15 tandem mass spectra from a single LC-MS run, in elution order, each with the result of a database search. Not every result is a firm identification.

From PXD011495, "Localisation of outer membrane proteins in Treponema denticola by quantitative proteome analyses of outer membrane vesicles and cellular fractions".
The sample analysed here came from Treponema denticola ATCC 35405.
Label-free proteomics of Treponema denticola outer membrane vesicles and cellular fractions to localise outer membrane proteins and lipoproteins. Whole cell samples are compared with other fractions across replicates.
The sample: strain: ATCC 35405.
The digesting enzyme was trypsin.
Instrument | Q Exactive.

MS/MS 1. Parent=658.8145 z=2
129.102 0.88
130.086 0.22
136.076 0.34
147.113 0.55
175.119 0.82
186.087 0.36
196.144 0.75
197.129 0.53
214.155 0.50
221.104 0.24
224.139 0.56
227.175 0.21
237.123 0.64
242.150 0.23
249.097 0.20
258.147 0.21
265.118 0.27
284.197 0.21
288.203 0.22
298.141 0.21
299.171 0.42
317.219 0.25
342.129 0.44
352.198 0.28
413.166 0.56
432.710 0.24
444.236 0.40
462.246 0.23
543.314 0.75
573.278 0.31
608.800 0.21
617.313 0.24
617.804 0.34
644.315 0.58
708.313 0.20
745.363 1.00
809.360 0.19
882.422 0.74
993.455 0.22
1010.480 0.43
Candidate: QLQHTAEWM[Oxidation]R as its M+1 isotope
Conf.: 65%
Not ruled out: QLQHTAEW[Oxidation]MR as its M+1 isotope [10%]; something else [25%]
Neutral mass: 1315.614 Da (M+1 peak)
Marked peaks under the best match: 745.363 is y6-CH4SO; 175.119 is y1; 882.422 is y7-CH4SO; 644.315 is y5-CH4SO; 224.139 is b2-H2O; 214.155 is a2; 1010.480 is y8-CH4SO; 444.236 is y3-CH4SO; 573.278 is y4-CH4SO; 352.198 is b3-H2O; 242.150 is b2; 708.313 is y5; 809.360 is y6

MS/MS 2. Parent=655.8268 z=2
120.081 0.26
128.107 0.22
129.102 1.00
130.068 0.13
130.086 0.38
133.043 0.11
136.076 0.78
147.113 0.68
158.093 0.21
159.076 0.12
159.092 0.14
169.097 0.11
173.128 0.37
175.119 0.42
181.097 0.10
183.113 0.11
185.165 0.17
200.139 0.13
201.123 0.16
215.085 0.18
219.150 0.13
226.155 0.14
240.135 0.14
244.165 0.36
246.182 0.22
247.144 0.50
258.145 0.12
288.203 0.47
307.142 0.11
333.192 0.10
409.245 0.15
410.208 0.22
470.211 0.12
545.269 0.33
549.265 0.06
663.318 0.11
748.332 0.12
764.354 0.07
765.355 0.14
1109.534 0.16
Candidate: VTGTSVQSDTWK as its M+2 isotope
Conf.: 99%
Elemental formula: C56H89N15O21
Taxon: Treponema denticola
Neutral mass: 1309.639 Da (M+2 peak)
Order not shown by the fragments: V1-T2, T4-V6, Q7-S8, D9-T10
Marked peaks: 129.102 is y1-H2O; 147.113 is y1; 130.086 is y1-NH3; 173.128 is a2; 201.123 is b2; 765.355 is y6 iso1; 159.092 is imm. W; 240.135 is b3-H2O; 258.145 is b3; 183.113 is b2-H2O; 333.192 is y2; 764.354 is y6; 549.265 is y4

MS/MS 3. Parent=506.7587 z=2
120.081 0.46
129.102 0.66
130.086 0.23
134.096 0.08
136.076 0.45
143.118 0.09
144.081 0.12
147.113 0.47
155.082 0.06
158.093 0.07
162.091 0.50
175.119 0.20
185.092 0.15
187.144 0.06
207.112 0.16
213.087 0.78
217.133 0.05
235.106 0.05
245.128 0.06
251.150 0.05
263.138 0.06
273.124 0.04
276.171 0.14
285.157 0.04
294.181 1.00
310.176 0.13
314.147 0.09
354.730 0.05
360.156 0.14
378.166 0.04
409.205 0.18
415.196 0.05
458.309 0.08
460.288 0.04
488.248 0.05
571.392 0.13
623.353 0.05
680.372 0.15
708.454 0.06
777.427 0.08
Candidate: [Acetyl]-FTQNAVYK
Conf.: 40%
Not ruled out: something else [60%]
Neutral mass: 1011.503 Da
Marked peaks: 129.102 is y1-H2O; 162.091 is a1; 147.113 is y1; 120.081 is imm. F; 136.076 is imm. Y; 130.086 is y1-NH3; 310.176 is y2; 314.147 is int(QNA); 263.138 is a2; 415.196 is int(TQNA); 273.124 is b2-H2O; 285.157 is int(NAV)

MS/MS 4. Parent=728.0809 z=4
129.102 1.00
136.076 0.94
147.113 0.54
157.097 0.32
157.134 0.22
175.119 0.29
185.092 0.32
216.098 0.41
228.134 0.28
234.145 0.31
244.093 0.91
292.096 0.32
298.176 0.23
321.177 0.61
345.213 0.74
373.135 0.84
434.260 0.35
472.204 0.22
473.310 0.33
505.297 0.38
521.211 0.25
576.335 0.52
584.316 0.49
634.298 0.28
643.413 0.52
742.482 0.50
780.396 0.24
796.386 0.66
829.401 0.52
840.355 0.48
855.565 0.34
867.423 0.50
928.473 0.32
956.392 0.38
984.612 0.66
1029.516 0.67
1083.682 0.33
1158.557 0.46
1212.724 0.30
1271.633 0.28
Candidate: GNPDHIEASNASHYGEYSIAGM[Dioxidation]AALSSK
Conf.: 40%
Not ruled out: something else [60%]
Neutral mass: 2908.294 Da
Marked peaks: 129.102 is y1-H2O; 136.076 is imm. Y; 796.386 is y8; 321.177 is y3; 147.113 is y1; 576.335 is y6; 867.423 is y9; 840.355 is b16++; 505.297 is y5; 956.392 is b18-H2O++; 434.260 is y4; 292.096 is int(AGM[Dioxidation]); 234.145 is y2; 634.298 is b6; 521.211 is b5

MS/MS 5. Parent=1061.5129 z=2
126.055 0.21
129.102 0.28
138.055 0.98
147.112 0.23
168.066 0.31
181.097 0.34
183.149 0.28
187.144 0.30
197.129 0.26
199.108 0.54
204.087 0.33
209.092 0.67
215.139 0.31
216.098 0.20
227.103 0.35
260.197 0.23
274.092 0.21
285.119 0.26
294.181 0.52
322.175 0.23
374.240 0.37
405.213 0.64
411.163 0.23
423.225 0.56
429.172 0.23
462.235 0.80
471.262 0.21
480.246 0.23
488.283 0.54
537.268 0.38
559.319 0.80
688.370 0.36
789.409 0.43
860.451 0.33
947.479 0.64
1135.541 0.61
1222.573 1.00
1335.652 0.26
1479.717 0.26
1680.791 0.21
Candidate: EPITGGSGSISGMSATEANNLK as its M+1 isotope
Conf.: 99%
Elemental formula: C86H145N25O35S
Taxon: Treponema denticola
Neutral mass: 2121.011 Da (M+1 peak)
Order not shown by the fragments: E1-P2, I3-T4, G5-S7, G8-S9, G12-M13, T16-E17
Marked peaks: 1222.573 is y12; 559.319 is y5; 209.092 is b2-H2O; 947.479 is y9; 1135.541 is y11; 423.225 is b4-H2O; 488.283 is y4; 199.108 is a2; 789.409 is y7; 537.268 is b6-H2O; 374.240 is y3; 227.103 is b2; 860.451 is y8; 215.139 is int(IT); 187.144 is int(IT-CO); 129.102 is y1-H2O; 1479.717 is y15; 1335.652 is y13; 197.129 is int(IT-H2O); 480.246 is b5-H2O; 260.197 is y2; 322.175 is b3-H2O; 147.112 is y1; 429.172 is int(EANN); 1680.791 is y18; 216.098 is int(TGG)

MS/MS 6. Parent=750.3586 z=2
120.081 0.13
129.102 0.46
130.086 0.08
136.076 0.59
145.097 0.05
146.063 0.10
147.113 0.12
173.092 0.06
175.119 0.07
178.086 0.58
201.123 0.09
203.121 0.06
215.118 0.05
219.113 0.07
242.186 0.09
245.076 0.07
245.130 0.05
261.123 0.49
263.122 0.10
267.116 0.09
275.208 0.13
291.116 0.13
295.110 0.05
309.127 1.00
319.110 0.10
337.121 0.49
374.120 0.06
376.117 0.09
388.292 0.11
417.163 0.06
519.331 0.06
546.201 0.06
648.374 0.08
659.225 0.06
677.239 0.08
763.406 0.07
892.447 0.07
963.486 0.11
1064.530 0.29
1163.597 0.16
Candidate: [Acetyl]-YMVTAEDEMLKK
Conf.: 75%
Not ruled out: something else [25%]
Neutral mass: 1498.703 Da
Marked peaks: 309.127 is a2; 136.076 is imm. Y; 178.086 is a1; 337.121 is b2; 129.102 is y1-H2O; 1064.530 is y9; 1163.597 is y10; 275.208 is y2; 147.113 is y1; 963.486 is y8; 388.292 is y3; 319.110 is b2-H2O; 376.117 is int(DEM); 242.186 is int(LK); 201.123 is int(VT); 648.374 is y5; 130.086 is y1-NH3; 892.447 is y7; 245.076 is int(ED); 763.406 is y6; 519.331 is y4; 173.092 is int(TA); 417.163 is int(TAED); 374.120 is int(EDE); 245.130 is int(ML); 145.097 is int(TA-CO)

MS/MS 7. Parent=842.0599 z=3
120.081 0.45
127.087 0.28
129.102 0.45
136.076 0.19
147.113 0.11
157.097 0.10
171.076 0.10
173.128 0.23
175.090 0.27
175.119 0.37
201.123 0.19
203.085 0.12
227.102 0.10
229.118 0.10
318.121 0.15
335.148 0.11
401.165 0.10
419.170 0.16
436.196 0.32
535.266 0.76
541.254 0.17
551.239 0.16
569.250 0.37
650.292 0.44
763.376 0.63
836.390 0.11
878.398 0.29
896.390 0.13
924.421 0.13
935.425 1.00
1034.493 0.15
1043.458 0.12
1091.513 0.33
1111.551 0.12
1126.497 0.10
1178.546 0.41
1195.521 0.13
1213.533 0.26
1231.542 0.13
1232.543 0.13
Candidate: AMGATHPETFTSISGVGDLDVTC[Carbamidomethyl]R as its M+2 isotope
Conf.: 99%
Elemental formula: C105H168N30O38S2
Taxon: Treponema denticola
Neutral mass: 2523.158 Da (M+2 peak)
Order not shown by the fragments: A1-M2, G3-H6, P7-T9, T11-S12
Marked peaks: 935.425 is y8; 535.266 is y4; 763.376 is y6; 129.102 is int(GV-CO); 120.081 is imm. F; 650.292 is y5; 1178.546 is y11; 175.119 is y1; 569.250 is b6; 1091.513 is y10; 436.196 is y3; 878.398 is y7; 175.090 is a2; 1213.533 is b12-H2O; 173.128 is int(SI-CO); 201.123 is int(SI); 541.254 is a6; 551.239 is b6-H2O; 419.170 is y3-NH3; 318.121 is y2-NH3; 1034.493 is y9; 1232.543 is b12 iso1; 1231.542 is b12; 896.390 is b9; 1043.458 is b10; 203.085 is b2; 335.148 is y2; 1126.497 is b11-H2O; 227.102 is int(PE); 401.165 is int(GDLD); 229.118 is int(DL); 157.097 is int(GV)

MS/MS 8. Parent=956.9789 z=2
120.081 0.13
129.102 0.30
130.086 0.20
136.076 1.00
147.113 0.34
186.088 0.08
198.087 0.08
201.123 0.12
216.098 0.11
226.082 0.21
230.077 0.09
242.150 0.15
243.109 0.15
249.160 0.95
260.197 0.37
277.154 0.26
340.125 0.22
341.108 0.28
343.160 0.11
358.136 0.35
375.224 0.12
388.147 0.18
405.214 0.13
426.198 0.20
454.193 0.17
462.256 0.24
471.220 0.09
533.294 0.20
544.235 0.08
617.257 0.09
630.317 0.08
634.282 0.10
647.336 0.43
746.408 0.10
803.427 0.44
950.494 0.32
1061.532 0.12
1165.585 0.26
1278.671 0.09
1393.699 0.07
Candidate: YIQNDLSQFGVNASDIK as its M+1 isotope
Conf.: 99%
Elemental formula: C84H130N22O29
Taxon: Treponema denticola
Neutral mass: 1911.943 Da (M+1 peak)
Order not shown by the fragments: Y1-I2, S7-Q8
Marked peaks: 136.076 is imm. Y; 249.160 is a2; 803.427 is y8; 647.336 is y6; 260.197 is y2; 358.136 is int(QND); 147.113 is y1; 950.494 is y9; 129.102 is y1-H2O; 1165.585 is y11; 277.154 is b2; 462.256 is y4; 533.294 is y5; 130.086 is y1-NH3; 388.147 is int(NASD); 242.150 is int(IQ); 243.109 is int(QN); 120.081 is imm. F; 405.214 is b3; 201.123 is int(LS); 1061.532 is y10-NH3; 375.224 is y3; 216.098 is int(SQ); 343.160 is int(NDL); 746.408 is y7; 634.282 is b5; 230.077 is int(ND); 1278.671 is y12; 471.220 is int(IQND); 617.257 is b5-NH3; 186.088 is int(NA); 198.087 is int(SQ-H2O); 1393.699 is y13

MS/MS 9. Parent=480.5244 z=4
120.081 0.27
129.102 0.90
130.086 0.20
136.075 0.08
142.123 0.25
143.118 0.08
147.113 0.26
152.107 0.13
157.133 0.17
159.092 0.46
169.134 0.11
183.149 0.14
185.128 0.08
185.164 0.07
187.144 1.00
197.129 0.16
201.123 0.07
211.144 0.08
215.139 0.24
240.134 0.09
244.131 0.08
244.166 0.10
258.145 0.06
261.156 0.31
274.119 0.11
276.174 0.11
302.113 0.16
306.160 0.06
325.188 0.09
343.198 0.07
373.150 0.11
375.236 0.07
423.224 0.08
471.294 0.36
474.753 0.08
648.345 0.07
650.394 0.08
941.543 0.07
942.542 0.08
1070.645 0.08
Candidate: LTLADWFKVDQKPINK as its M+3 isotope
Conf.: 90%
Elemental formula: C90H142N22O24
Taxon: Treponema denticola
Neutral mass: 1918.068 Da (M+3 peak)
Order not shown by the fragments: L1-T2, L3-K8, V9-K12, P13-I14
Marked peaks: 187.144 is a2; 129.102 is y1-H2O; 159.092 is imm. W; 471.294 is y4; 261.156 is y2; 120.081 is imm. F; 147.113 is y1; 215.139 is b2; 130.086 is y1-NH3; 157.133 is int(LA-CO); 197.129 is b2-H2O; 302.113 is int(DW); 183.149 is int(PI-CO); 373.150 is int(ADW); 274.119 is int(DW-CO); 325.188 is int(PIN); 211.144 is int(PI); 942.542 is y8 iso1; 244.131 is y2-NH3; 185.128 is int(LA); 941.543 is y8; 343.198 is int(KVD)

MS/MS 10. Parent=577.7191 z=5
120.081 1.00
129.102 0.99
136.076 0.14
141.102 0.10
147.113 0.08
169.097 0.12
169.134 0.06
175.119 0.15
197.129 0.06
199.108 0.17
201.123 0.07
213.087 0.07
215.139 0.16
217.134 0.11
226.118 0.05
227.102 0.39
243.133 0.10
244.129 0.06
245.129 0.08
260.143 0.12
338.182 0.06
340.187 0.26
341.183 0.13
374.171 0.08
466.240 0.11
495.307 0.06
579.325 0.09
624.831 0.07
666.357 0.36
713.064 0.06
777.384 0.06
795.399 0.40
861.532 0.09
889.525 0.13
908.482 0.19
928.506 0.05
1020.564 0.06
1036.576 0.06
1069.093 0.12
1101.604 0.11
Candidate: FPEIMKPAIGRPPSLPDKLESLQYR as its M+2 isotope
Conf.: 99%
Elemental formula: C132H212N34O36S
Taxon: Treponema denticola
Neutral mass: 2883.559 Da (M+2 peak)
Order not shown by the fragments: F1-P2, I4-K6, A8-I9, G10-L15, P16-D17
Marked peaks: 120.081 is imm. F; 795.399 is y6; 227.102 is int(PE); 666.357 is y5; 340.187 is int(PEI); 908.482 is y7; 199.108 is int(PE-CO); 215.139 is int(EI-CO); 175.119 is y1; 136.076 is imm. Y; 341.183 is int(PDK); 1069.093 is y19++; 169.097 is int(PA); 260.143 is int(MK); 217.134 is a2; 466.240 is y3; 141.102 is int(PA-CO); 243.133 is int(EI); 579.325 is y4; 245.129 is b2; 374.171 is b3; 624.831 is y10++; 201.123 is int(SL); 213.087 is int(PD); 713.064 is y19+++; 338.182 is y2; 495.307 is int(PAIGR); 1036.576 is y8; 1020.564 is y18++; 777.384 is y6-H2O; 244.129 is int(DK); 928.506 is y16++

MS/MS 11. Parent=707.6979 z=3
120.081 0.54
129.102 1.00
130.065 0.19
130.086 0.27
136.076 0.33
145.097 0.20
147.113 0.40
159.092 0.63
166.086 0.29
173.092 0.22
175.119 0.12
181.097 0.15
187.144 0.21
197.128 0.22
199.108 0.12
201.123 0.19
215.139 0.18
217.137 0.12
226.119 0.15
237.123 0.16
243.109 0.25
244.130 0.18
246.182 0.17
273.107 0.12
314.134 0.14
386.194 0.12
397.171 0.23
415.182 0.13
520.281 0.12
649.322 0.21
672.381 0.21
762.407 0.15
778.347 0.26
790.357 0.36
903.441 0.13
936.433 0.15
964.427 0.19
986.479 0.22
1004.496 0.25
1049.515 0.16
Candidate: KDSVTGSDLTINQIEE[Methyl]MVK
Conf.: 85%
Not ruled out: something else [15%]
Elemental formula: C89H153N23O34S
Precursor mass error: +2.2 ppm
Taxon: Treponema denticola
Neutral mass: 2120.072 Da
Order not shown by the fragments: K1-D2, V4-D8, I11-Q13, E16-M17
Marked peaks: 129.102 is y1-H2O; 147.113 is y1; 790.357 is b8; 166.086 is b3++; 130.086 is y1-NH3; 1004.496 is b10; 986.479 is b10-H2O; 649.322 is y5; 244.130 is b2; 246.182 is y2; 226.119 is b2-H2O; 762.407 is y6; 314.134 is b3-NH3; 903.441 is b9; 520.281 is y4; 386.194 is int(IEE[Methyl])

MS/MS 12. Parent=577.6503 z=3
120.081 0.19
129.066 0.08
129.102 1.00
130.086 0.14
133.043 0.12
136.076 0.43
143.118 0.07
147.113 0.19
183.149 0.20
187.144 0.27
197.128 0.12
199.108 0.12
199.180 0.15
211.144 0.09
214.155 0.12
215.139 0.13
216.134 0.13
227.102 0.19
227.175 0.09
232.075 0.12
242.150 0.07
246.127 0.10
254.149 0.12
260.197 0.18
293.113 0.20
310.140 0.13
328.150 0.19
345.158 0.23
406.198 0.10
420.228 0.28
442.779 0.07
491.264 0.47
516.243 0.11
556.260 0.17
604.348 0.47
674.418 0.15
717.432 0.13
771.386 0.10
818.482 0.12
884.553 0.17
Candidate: SKPETIDAATLLAC[Carbamidomethyl]LK
Conf.: 99%
Elemental formula: C75H131N19O25S
Precursor mass error: +0.4 ppm
Taxon: Treponema denticola
Neutral mass: 1729.929 Da
Peptide ends: one end was not made by the enzyme
Order not shown by the fragments: S1-K2, P3-D7
Marked peaks: 129.102 is y1-H2O; 491.264 is y4; 604.348 is y5; 420.228 is y3; 345.158 is int(LAC[Carbamidomethyl]); 147.113 is y1; 328.150 is int(PET); 260.197 is y2; 556.260 is int(PETID); 130.086 is y1-NH3; 310.140 is int(PET-H2O); 717.432 is y6; 216.134 is b2; 133.043 is imm. C(cam); 818.482 is y7; 199.108 is b2-NH3; 771.386 is b7

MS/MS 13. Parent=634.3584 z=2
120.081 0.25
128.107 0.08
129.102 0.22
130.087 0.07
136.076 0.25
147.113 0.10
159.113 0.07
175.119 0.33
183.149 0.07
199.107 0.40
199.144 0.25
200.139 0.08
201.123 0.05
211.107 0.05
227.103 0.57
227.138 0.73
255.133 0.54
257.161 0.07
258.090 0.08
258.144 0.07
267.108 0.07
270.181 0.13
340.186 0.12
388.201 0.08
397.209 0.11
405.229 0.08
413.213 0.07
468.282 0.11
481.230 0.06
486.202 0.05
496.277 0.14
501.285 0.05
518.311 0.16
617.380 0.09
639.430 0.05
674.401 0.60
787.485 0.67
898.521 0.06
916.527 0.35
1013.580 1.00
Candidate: [Delta:H(2)C(2)]-IDPELGVIMVR
Conf.: 90%
Precursor mass error: +1.3 ppm
Taxon: Treponema denticola
Neutral mass: 1266.702 Da
Order not shown by the fragments: I1-D2, M9-V10
Marked peaks: 1013.580 is y9; 227.138 is a2; 787.485 is y7; 674.401 is y6; 227.103 is int(PE); 255.133 is b2; 199.107 is int(PE-CO); 916.527 is y8; 175.119 is y1; 518.311 is y4; 496.277 is int(PELGV); 270.181 is int(LGV); 340.186 is int(PEL); 397.209 is int(PELG); 617.380 is y5; 405.229 is y3; 388.201 is y3-NH3; 257.161 is y2-NH3; 898.521 is y8-H2O; 481.230 is b4; 501.285 is y4-NH3

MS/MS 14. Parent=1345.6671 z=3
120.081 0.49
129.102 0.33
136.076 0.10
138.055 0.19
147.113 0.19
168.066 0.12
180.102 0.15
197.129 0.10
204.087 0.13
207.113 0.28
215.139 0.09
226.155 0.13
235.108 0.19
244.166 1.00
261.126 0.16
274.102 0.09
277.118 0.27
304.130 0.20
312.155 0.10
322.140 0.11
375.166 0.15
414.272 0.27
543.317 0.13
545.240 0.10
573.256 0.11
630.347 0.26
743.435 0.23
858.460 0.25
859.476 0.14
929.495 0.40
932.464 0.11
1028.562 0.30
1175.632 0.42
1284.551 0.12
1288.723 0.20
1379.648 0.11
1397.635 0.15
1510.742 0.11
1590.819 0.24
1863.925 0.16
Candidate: SFSASTTEDEKTLLLTAFEVGSEGNMLFVADLSEGLPK as its M+1 isotope
Conf.: 90%
Elemental formula: C178H281N41O63S
Taxon: Treponema denticola
Neutral mass: 4033.979 Da (M+1 peak)
Order not shown by the fragments: S1-F2, A4-T12, L15-V20, G21-E23, G24-M26, G35-L36
Marked peaks: 244.166 is y2; 120.081 is imm. F; 1175.632 is y11; 929.495 is y9; 129.102 is y1-H2O; 1028.562 is y10; 207.113 is a2; 277.118 is int(FE); 414.272 is y4; 630.347 is y6; 858.460 is y8; 1590.819 is y15; 743.435 is y7; 1288.723 is y12; 304.130 is b3-H2O; 147.113 is y1; 235.108 is b2; 1863.925 is y18; 375.166 is b4-H2O; 1397.635 is b13; 226.155 is y2-H2O; 543.317 is y5; 1284.551 is b12; 932.464 is y18++; 1510.742 is b14; 1379.648 is b13-H2O; 322.140 is b3; 197.129 is int(TL-H2O); 215.139 is int(TL); 274.102 is int(GSE)

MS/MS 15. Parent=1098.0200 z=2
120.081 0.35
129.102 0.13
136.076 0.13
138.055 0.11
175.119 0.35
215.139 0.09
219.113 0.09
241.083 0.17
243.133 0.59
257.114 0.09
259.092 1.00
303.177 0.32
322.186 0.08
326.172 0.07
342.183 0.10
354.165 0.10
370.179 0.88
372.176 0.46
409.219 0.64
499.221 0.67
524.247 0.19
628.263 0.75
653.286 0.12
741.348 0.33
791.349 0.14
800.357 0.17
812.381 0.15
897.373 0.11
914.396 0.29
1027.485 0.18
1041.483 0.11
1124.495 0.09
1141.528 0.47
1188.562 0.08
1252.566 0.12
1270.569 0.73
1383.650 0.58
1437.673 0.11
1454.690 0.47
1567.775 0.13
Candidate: C[Pyro-carbamidomethyl]LLEELAIENLNFEDSFR
Conf.: 70%
Not ruled out: something else [30%]
Neutral mass: 2194.025 Da
Marked peaks: 259.092 is int(EE); 370.179 is b3; 628.263 is b5; 1270.569 is y10; 499.221 is b4; 409.219 is y3; 243.133 is int(LE); 1383.650 is y11; 1454.690 is y12; 1141.528 is y9; 372.176 is int(LEE); 175.119 is y1; 120.081 is imm. F; 741.348 is b6; 914.396 is y7; 524.247 is y4; 1027.485 is y8; 241.083 is int(EE-H2O); 800.357 is y6; 812.381 is b7; 1567.775 is y13; 1252.566 is y10-H2O; 653.286 is y5; 897.373 is y7-NH3; 1437.673 is y12-NH3; 342.183 is a3; 354.165 is int(LEE-H2O); 215.139 is int(LE-CO); 1124.495 is y9-NH3; 322.186 is y2